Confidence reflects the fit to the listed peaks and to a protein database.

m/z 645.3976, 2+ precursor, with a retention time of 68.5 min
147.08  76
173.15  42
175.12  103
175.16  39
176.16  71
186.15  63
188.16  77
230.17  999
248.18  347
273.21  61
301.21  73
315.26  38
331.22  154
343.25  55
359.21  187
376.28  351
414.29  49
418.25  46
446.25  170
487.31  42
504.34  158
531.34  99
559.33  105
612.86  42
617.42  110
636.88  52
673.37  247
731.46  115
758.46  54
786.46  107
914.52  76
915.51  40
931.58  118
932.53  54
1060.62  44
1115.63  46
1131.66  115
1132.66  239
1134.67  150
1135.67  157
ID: (tmt)-ESINLQK(tmt)
Certainty: strong
Mods: a TMT 6/10/11-plex tag on the N-terminus and a TMT 6/10/11-plex tag on K7 | Molecular formula: C51[13C]8H102N12[15N]2O17 | Theoretical neutral mass: 1288.7756 Da | Stretches of unproven order: none
Matched peaks: whole tag at 230.17, a1 at 331.22, b1 at 359.21, y1 at 376.28, a2 at 418.25, b2 at 446.25, y2-NH3 at 487.31, y2 at 504.34, a3 at 531.34, b3 at 559.33, y3 at 617.42, prec-NH3^2 at 636.88, b4 at 673.37, y4 at 731.46, a5 at 758.46, b5 at 786.46, b6 at 914.52, y6 at 931.58

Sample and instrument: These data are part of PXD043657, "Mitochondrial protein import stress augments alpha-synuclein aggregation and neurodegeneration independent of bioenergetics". Source species: Mus musculus. The sample: material: spinal cord, Triton X-100 insoluble fraction; extract: 0.5% Triton X-100 insoluble fraction. Enzymatic digestion was performed using trypsin. Which instrument? Orbitrap Fusion Lumos.